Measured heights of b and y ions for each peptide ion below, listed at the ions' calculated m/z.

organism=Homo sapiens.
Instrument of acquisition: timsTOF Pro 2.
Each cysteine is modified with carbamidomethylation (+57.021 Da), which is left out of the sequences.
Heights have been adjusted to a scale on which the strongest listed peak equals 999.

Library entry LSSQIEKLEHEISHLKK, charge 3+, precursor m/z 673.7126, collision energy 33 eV
388.292|468 [y3] 450.263|117 [b8^2] 496.288|563 [y8^2] 525.351|287 [y4] 529.298|595 [b5]
560.809|393 [y9^2] 583.314|627 [b10^2] 612.383|510 [y5] 617.351|159 [y10^2] 647.836|117 [b11^2]
658.341|521 [b6] 681.399|340 [y11^2] 725.467|670 [y6] 745.920|999 [y12^2] 802.462|659 [y13^2]
816.423|106 [b14^2] 854.509|361 [y7] 872.965|808 [b15^2] 910.007|946 [y15^2] 937.013|361 [b16^2]
953.523|627 [y16^2] 991.568|266 [y8] 1028.562|436 [b9] 1165.621|117 [b10] 1294.664|106 [b11]

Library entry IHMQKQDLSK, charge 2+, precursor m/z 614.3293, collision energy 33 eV
234.145|733 [y2] 251.150|999 [b2] 347.229|330 [y3] 382.191|458 [b3] 462.256|92 [y4]
510.249|376 [b4] 590.314|440 [y5] 718.409|284 [y6] 766.403|339 [b6] 846.468|147 [y7]
881.430|119 [b7] 977.508|293 [y8] 994.514|394 [b8]

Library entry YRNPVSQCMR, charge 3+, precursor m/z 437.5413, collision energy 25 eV
306.159|305 [y2] 320.172|548 [b2] 434.215|731 [b3] 466.190|292 [y3] 594.249|134 [y4]
630.336|122 [b5] 681.281|999 [y5] 717.368|292 [b6]

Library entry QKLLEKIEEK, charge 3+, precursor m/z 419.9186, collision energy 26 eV
370.245|999 [b3] 405.198|359 [y3] 444.755|172 [y7^2] 518.282|343 [y4] 775.420|156 [y6]
1001.588|468 [y8]

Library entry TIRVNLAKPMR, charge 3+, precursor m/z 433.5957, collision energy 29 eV
175.119|209 [y1] 292.679|85 [b5^2] 306.159|132 [y2] 358.218|132 [y6^2] 371.240|271 [b3]
403.212|695 [y3] 470.309|92 [b4] 497.314|117 [b9^2] 531.307|179 [y4] 542.824|187 [y9^2]
584.352|999 [b5] 599.366|127 [y10^2] 602.344|326 [y5] 697.436|152 [b6] 715.428|102 [y6]
768.473|95 [b7] 829.471|27 [y7] 896.568|25 [b8]